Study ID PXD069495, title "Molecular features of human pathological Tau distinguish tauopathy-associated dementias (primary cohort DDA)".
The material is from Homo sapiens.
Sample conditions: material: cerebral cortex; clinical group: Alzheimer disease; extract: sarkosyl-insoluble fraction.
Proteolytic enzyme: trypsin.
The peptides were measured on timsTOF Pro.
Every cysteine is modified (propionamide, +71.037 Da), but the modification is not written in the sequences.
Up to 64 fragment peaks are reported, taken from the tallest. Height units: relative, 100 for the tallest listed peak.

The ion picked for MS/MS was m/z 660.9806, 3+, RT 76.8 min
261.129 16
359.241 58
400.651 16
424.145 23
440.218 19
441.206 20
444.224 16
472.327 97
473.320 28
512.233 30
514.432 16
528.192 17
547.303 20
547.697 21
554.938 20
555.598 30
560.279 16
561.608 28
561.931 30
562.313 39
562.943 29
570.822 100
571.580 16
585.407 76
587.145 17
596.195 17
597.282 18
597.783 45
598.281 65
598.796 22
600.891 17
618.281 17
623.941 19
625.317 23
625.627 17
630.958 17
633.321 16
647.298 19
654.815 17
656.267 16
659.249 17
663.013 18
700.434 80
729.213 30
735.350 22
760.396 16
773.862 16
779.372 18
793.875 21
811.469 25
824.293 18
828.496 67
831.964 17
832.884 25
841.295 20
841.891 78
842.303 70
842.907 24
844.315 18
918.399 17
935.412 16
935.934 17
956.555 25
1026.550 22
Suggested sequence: unassigned